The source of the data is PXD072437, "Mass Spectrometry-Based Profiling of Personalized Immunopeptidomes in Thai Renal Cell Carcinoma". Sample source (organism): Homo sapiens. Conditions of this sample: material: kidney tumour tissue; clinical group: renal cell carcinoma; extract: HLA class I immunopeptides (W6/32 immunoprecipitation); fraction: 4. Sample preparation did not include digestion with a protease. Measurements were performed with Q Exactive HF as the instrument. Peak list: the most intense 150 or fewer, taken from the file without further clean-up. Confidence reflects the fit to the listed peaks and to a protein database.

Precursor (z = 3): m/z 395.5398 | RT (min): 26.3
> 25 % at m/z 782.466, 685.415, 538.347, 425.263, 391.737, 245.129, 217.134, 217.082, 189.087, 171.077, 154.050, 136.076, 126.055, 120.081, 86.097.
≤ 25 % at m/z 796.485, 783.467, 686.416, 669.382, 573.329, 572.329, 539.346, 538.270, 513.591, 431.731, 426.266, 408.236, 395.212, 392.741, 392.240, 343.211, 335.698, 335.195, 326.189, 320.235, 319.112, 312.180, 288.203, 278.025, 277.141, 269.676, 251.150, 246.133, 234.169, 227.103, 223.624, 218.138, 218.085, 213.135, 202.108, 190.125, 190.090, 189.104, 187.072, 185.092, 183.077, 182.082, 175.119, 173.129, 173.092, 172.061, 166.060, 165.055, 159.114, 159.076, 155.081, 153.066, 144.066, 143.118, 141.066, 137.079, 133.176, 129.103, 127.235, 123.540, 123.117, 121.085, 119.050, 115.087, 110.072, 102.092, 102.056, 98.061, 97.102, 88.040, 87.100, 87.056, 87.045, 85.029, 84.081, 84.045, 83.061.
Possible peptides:
1) SEADPFLHRL (0.99)
PTMs: none | Calculated mass: 1183.5986 Da | Precursor mass error: -0.8 ppm | Backbone bonds with an ion: 6 of 9 | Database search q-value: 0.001 | Protein match: Calcium-binding protein 1 (CABP1, Q9NZU7) | Position in protein: 199-208 | Precursor neutral mass: 1183.598 Da
Marked peaks: 189.087: a2; 538.347: y4; 86.097: immonium L/I; 120.081: immonium F; 217.134: int. PF-CO; 391.737: y6^2; 685.415: y5; 425.263: y3; 217.082: b2; 782.466: y6; 245.129: int. PF; 392.240: y6^2 13C; 110.072: immonium H; 686.416: y5 13C; 539.346: y4 13C; 159.076: int. AD-CO; 102.056: immonium E; 84.045: immonium E-H2O; 288.203: y2; 783.467: y6 13C; 426.266: y3 13C; 187.072: int. AD; 343.211: y5^2; 88.040: immonium D; 121.085: immonium F 13C; 213.135: y3^2; 408.236: y3-NH3; 392.741: y6^2 13C2; 190.090: a2 13C; 218.138: int. PF-CO 13C; 269.676: y4^2; 87.100: immonium L/I 13C; 218.085: b2 13C; 246.133: int. PF 13C; 251.150: int. LH